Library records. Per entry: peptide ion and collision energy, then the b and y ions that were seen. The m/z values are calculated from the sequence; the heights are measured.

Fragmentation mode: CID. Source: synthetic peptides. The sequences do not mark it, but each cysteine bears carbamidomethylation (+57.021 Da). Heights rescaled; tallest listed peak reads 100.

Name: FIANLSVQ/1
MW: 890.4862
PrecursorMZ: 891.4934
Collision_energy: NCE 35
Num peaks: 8
332.197 2 b3
446.261 16 y4
559.324 51 b5
560.304 22 y5
631.341 22 y6
646.356 24 b6
744.425 2 y7
745.424 100 b7

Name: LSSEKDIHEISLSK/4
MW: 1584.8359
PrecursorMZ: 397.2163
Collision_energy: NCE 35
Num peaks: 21
201.123 3 b2
217.634 1 y4++
234.145 2 y2
304.159 1 b8+++
330.664 2 b6++
347.229 3 y3
347.857 1 y9+++
384.868 1 b10+++
390.556 2 y10+++
407.227 2 y7++
434.261 5 y4
455.735 2 b8++
462.581 20 y12+++
463.769 25 y8++
480.584 1 b13+++
491.591 100 y13+++
520.256 3 b9++
521.282 3 y9++
547.345 10 y5
620.314 2 b11++
676.388 3 y6

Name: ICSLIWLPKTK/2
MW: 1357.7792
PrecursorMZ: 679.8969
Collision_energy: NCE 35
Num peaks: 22
248.160 5 y2
274.122 16 b2
361.154 18 b3
376.255 3 y3
473.308 76 y4
474.238 39 b4
499.823 6 y8++
543.340 9 y9++
586.392 36 y5
587.322 29 b5
606.844 8 b10++
623.355 34 y10++
772.472 100 y6
773.401 56 b6
885.556 47 y7
886.486 43 b7
983.538 2 b8
998.640 14 y8
1085.672 58 y9
1111.633 2 b9
1212.681 10 b10
1245.702 2 y10

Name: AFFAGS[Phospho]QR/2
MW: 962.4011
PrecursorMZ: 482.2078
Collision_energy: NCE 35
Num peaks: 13
175.119 6 y1
219.113 50 b2
303.178 7 y2
366.181 47 b3
373.155 100 y6++
437.218 43 b4
446.689 11 y7++
470.176 10 y3
494.240 3 b5
527.197 62 y4
598.234 58 y5
745.303 88 y6
789.297 1 b7

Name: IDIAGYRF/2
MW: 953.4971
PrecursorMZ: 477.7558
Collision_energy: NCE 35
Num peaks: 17
166.086 13 y1
229.118 31 b2
271.640 3 y4++
322.187 17 y2
342.202 37 b3
363.700 25 y6++
395.216 21 b7++
413.239 43 b4
421.214 4 y7++
470.261 5 b5
485.251 16 y3
542.272 100 y4
613.309 88 y5
633.324 7 b6
726.393 63 y6
789.425 19 b7
841.420 8 y7

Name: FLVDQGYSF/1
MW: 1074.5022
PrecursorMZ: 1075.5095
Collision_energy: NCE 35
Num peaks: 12
360.228 2 b3
416.182 1 y3
473.203 3 y4
475.255 13 b4
601.262 23 y5
603.314 27 b5
660.335 18 b6
716.289 34 y6
815.357 21 y7
823.398 100 b7
910.430 81 b8
928.441 3 y8

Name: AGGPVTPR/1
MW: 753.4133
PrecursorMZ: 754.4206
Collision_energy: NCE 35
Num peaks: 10
272.172 61 y2
283.140 18 b4
373.219 17 y3
382.208 24 b5
472.288 5 y4
483.256 100 b6
569.341 41 y5
580.309 12 b7
626.362 45 y6
683.383 9 y7

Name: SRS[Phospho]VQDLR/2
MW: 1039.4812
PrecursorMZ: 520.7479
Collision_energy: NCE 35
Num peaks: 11
175.119 4 y1
244.140 2 b2
288.203 100 y2
403.230 2 y3
411.139 2 b3
531.289 2 y4
630.357 4 y5
638.266 3 b5
753.293 66 b6
797.355 3 y6
866.377 3 b7

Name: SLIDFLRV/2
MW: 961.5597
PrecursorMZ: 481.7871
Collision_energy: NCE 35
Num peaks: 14
201.123 41 b2
274.187 14 y2
314.207 22 b3
381.729 32 y6++
387.271 17 y3
423.248 82 b7++
429.234 12 b4
438.271 6 y7++
534.340 17 y4
576.303 9 b5
649.367 67 y5
689.387 6 b6
762.451 100 y6
845.488 21 b7

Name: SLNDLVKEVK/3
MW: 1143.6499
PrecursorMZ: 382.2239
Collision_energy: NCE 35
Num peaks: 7
201.123 14 b2
246.181 9 y2
358.239 4 y6++
415.753 2 y7++
450.245 3 b8++
472.774 100 y8++
529.316 13 y9++

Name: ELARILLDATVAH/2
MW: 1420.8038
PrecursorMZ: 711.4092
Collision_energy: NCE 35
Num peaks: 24
227.114 12 y2
326.182 5 y3
427.230 4 y4
462.779 2 b8++
470.272 3 b4
498.267 29 y5
548.822 5 b10++
554.827 2 y10++
583.356 3 b5
590.346 3 y11++
598.356 4 b11++
613.294 8 y6
633.874 2 b12++
646.888 10 y12++
696.440 9 b6
726.378 5 y7
809.524 14 b7
839.462 5 y8
924.551 62 b8
952.546 4 y9
995.588 11 b9
1096.636 17 b10
1195.704 48 b11
1266.742 100 b12